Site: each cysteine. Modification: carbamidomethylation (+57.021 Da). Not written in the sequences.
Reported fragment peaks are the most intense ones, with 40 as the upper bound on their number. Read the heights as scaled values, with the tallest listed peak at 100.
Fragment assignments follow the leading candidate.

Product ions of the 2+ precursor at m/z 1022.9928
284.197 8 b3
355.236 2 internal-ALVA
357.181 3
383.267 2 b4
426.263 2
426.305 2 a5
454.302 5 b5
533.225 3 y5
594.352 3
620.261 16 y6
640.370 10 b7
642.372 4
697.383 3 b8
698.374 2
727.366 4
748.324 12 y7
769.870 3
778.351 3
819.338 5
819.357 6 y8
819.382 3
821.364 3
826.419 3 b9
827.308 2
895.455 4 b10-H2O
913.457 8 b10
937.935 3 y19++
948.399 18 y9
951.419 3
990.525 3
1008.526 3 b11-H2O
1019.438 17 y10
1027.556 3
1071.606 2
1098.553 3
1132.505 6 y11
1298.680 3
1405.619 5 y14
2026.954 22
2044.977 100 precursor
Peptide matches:
#1 VALVAADGESLAEAQSDADGR (prob. 99%)
Mods: none
Chemical formula: C83H137N25O35
Calculated mass: 2043.9709 Da
Error: +0.1 ppm
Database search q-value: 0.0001
Organism: Caulobacter vibrioides
Neutral mass: 2043.971 Da

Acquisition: The sample originates from Caulobacter vibrioides NA1000. Experimental condition: strain: NA1000; medium: PYE. The enzyme used for digestion was trypsin. MS instrument: timsTOF Pro.